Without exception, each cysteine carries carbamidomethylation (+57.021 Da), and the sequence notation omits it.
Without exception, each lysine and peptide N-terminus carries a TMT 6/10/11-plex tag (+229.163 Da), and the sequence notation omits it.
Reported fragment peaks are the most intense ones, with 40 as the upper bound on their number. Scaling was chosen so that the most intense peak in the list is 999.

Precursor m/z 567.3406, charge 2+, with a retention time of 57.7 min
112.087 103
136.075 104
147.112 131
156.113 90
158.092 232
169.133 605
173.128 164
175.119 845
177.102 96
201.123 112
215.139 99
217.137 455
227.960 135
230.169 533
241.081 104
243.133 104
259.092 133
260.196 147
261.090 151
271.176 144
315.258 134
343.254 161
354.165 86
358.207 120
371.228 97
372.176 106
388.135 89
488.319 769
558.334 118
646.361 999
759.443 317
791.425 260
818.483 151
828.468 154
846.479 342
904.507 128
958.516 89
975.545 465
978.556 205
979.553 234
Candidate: ITSDLSIR (near certain, 99%)
PTMs: only the fixed ones; Calculated monoisotopic mass: 1132.6655 Da; Mass error: +1.0 ppm; Share of listed intensity explained: 59%; Bond coverage: 5 of 7; Protein: Bent, isoform F (bt, D1YSG0); Location: 6857-6864; Protein's organism: Drosophila melanogaster; Measured neutral mass: 1132.667 Da
Annotated peaks: 112.087 imm R-NH3, 158.092 y1-NH3+, 173.128 int(LS-CO), 175.119 y1+, 201.123 int(LS), 230.169 tag ion, 271.176 y2-NH3+, 315.258 a1+, 343.254 b1+, 358.207 y3-NH3+, 488.319 y4+, 558.334 precursor-H2O++, 646.361 b4+, 759.443 b5+, 791.425 y7+, 818.483 a6+, 828.468 b6-H2O+, 846.479 b6+

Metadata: The origin of the sample is Drosophila melanogaster. 18-24 h embryos lysed in NP40 buffer; anti-HA magnetic bead IP; methanol/chloroform precipitation, trypsin digestion, TMT10plex labelling, pooled; MudPIT (C18/SCX) nanoLC-MS/MS with data-dependent HCD on Orbitrap. Sample details: material: embryos; time: 18-24 h after egg laying; extract: anti-HA immunoprecipitation; mixed conditions: BRWD3-HA IP and Oregon-R control IP, 3 replicates each. Digestion: trypsin. Setup: Orbitrap Fusion, HCD.